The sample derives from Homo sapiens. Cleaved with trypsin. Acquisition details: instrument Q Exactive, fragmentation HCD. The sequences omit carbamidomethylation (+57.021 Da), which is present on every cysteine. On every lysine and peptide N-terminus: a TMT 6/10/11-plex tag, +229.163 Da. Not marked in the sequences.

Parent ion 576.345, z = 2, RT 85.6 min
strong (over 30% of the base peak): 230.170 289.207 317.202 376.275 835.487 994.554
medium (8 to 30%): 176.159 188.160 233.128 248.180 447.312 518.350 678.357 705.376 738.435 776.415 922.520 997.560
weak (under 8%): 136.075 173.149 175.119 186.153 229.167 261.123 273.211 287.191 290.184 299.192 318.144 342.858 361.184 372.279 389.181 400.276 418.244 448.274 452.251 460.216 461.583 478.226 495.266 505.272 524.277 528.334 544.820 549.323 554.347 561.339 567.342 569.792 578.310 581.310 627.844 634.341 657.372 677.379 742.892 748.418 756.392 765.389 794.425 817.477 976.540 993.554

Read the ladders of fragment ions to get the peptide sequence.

Precursor m/z 576.345, charge 2+, neutral mass 1150.675 Da.

y-ion series, C-terminus onward, starting at 19.018 (water plus a proton):
y1 376.275: +357.257 = K(+229.16)
y2 447.312: +71.037 = A
y3 518.350: +71.038 = A
y5 738.435: +220.085 = possibly G + Y (order not shown)
y6 835.487: +97.052 = P
Step from the final y ion to the whole peptide (MH+): 316.20 = S with the terminal +229.16

Starting from a proton (1.007), the b series reads from the N-terminus:
b1 317.202: +316.195 = S with the terminal +229.16
b? 634.341: +317.139 = possibly M + W (order not shown)
b? 705.376: +71.035 = A
b? 776.415: +71.039 = A
Last b -> MH+ - H2O (whole peptide): 357.26 = K(+229.16)

That gives SP[gap 220.085]AAK; these steps do not settle the rest.

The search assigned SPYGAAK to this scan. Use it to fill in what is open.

220.085 = YG (calculated 220.085)
The whole peptide comes to 1150.675 Da, against 1150.675 measured.

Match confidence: 95%
Explained peaks: 230.170 -> intact tag, 835.487 -> y6, 317.202 -> b1, 289.207 -> a1, 376.275 -> y1, 447.312 -> y2, 738.435 -> y5, 233.128 -> PY-CO internal, 518.350 -> y3, 776.415 -> b6, 705.376 -> b5, 634.341 -> b4, 261.123 -> PY internal, 318.144 -> PYG internal, 549.323 -> a3, 677.379 -> a5, 748.418 -> a6, 136.075 -> immonium Y, 389.181 -> PYGA internal, 418.244 -> y6^2, 567.342 -> precursor-H2O^2, 460.216 -> PYGAA internal